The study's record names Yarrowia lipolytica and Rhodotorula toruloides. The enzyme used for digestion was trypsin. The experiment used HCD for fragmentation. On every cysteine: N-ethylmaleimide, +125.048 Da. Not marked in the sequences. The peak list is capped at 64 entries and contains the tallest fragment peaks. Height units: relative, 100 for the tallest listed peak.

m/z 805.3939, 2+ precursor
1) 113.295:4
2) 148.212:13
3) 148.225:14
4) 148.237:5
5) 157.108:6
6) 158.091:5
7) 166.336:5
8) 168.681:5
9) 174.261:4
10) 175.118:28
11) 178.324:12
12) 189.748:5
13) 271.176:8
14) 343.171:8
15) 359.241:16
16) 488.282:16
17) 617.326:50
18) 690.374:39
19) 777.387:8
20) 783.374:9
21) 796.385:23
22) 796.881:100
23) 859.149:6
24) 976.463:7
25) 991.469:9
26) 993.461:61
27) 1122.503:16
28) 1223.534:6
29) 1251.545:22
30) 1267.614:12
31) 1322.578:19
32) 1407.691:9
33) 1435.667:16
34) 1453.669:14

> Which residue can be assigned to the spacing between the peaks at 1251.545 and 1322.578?
The spacing of 71.033 matches alanine (A), whose residue mass is 71.037.

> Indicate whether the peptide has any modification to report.
None to report.

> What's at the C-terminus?
Residue: arginine (R).

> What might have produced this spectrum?
RGEYISATDEEALR - 0.99

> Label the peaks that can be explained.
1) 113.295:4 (unknown)
2) 148.212:13 (unknown)
3) 148.225:14 (unknown)
4) 148.237:5 (unknown)
5) 157.108:6 (y1-H2O)
6) 158.091:5 (y1-NH3)
7) 166.336:5 (unknown)
8) 168.681:5 (unknown)
9) 174.261:4 (unknown)
10) 175.118:28 (y1)
11) 178.324:12 (unknown)
12) 189.748:5 (unknown)
13) 271.176:8 (y2-NH3)
14) 343.171:8 (b3)
15) 359.241:16 (y3)
16) 488.282:16 (y4)
17) 617.326:50 (y5)
18) 690.374:39 (unknown)
19) 777.387:8 (b7)
20) 783.374:9 (unknown)
21) 796.385:23 (parent-H2O++)
22) 796.881:100 (parent-NH3++)
23) 859.149:6 (unknown)
24) 976.463:7 (unknown)
25) 991.469:9 (y9)
26) 993.461:61 (b9)
27) 1122.503:16 (b10)
28) 1223.534:6 (unknown)
29) 1251.545:22 (b11)
30) 1267.614:12 (y11)
31) 1322.578:19 (b12)
32) 1407.691:9 (unknown)
33) 1435.667:16 (b13)
34) 1453.669:14 (y13)

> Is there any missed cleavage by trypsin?
Missed cleavage count: 1; located after R1.

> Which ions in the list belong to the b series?
b3, b7, b9, b10, b11, b12 and b13.